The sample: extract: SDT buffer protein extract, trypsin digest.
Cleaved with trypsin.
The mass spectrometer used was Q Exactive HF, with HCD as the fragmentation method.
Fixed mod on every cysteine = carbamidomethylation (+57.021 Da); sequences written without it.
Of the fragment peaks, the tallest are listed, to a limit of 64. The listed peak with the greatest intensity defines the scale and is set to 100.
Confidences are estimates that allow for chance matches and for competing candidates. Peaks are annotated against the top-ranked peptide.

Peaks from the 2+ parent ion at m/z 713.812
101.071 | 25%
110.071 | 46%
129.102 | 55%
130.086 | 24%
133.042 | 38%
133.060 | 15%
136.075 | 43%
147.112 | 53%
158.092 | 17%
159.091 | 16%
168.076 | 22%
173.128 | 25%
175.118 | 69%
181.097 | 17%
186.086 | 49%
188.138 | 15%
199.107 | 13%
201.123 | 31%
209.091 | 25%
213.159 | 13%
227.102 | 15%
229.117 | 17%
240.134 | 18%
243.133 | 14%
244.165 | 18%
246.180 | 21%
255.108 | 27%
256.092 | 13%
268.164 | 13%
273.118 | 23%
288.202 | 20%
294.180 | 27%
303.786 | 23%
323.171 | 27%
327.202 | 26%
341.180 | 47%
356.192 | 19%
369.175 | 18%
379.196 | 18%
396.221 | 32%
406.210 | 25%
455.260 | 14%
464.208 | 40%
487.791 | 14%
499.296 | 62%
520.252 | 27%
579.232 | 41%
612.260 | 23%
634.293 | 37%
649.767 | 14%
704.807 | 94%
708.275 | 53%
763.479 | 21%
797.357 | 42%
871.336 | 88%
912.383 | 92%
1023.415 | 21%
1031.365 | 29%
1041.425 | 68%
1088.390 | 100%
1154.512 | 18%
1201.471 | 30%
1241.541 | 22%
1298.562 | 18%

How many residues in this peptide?
Length: 12 residues.

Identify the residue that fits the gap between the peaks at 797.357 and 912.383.
Measured gap 115.026 versus residue mass 115.027: a match to aspartate (D).

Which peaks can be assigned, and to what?
y1 +K (147.112); y2 +V (246.180); y3 +C (406.210); y4 +N (520.252); y5 +N (634.293); y6 +Y (797.357); y7 +D (912.383); y8 +E (1041.425); y9 +L (1154.512); y10 +S (1241.541); y11 +G (1298.562); b2 +QG (186.086); b3 +S (273.118); y1-H2O (129.102); y1-NH3 (130.086); y8-H2O (1023.415); b2-H2O (168.076); b3-H2O (255.108); b3-NH3 (256.092); b4-NH3 (369.175); b6-H2O (612.260); a1 (101.071); a2 (158.092); prec-H2O^2 (704.807); SL-CO internal (173.128); SL internal (201.123); LE internal (243.133); immonium C(cam) (133.042); immonium Y (136.075)

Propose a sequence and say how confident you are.
QGSLEDYNNCVK (prob. 90%)